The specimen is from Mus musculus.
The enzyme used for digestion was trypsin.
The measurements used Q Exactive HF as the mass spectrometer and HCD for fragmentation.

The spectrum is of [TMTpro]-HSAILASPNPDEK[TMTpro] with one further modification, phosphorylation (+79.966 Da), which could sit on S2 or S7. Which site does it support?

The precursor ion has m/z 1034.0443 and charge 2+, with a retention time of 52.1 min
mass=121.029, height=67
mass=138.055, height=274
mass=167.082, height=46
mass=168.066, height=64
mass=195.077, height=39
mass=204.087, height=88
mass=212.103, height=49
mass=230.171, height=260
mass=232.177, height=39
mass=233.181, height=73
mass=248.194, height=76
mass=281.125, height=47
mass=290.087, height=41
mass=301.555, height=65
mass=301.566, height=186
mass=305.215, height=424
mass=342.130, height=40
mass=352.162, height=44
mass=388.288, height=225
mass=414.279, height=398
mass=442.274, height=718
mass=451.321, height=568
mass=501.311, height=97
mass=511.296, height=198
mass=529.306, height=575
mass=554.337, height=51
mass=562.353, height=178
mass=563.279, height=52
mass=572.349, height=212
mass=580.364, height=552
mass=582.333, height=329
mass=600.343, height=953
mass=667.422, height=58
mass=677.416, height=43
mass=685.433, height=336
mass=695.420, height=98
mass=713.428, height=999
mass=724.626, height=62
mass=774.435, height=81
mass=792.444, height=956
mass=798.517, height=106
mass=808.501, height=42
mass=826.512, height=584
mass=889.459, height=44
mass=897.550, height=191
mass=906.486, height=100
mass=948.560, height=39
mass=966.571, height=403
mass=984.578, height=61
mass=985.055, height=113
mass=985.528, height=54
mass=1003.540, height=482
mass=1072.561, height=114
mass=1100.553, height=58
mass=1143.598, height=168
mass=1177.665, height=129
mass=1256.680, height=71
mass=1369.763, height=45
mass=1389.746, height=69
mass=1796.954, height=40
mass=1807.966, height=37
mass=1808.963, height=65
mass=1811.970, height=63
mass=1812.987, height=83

When tested against b3 at 600.343, b4 at 713.428 and b5 at 826.512, the placement at S7 holds and the placement at S2 does not. The modification is on S7: [TMTpro]-HSAILAS[Phospho]PNPDEK[TMTpro].

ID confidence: very high, 99%
Assignments:
* 451.32 = y1
* 580.36 = y2
* 792.44 = y4
* 906.49 = y5
* 1003.54 = y6
* 442.27 = b1
* 529.31 = b2
* 600.34 = b3
* 713.43 = b4
* 826.51 = b5
* 897.55 = b6
* 562.35 = y2-H2O
* 774.44 = y4-H2O
* 889.46 = y5-NH3
* 985.53 = y6-H2O
* 1072.56 = y7-H3PO4
* 1256.68 = y9-H3PO4
* 1369.76 = y10-H3PO4
* 511.30 = b2-H2O
* 582.33 = b3-H2O
* 695.42 = b4-H2O
* 808.50 = b5-H2O
* 966.57 = b7-H3PO4
* 1143.60 = b8-H2O
* 1177.67 = b9-H3PO4
* 1389.75 = b11-H3PO4
* 414.28 = a1
* 501.31 = a2
* 572.35 = a3
* 685.43 = a4
* 798.52 = a5
* 985.06 = precursor-H3PO4++
* 212.10 = internal PN
* 342.13 = internal PDE
* 305.22 = tag ion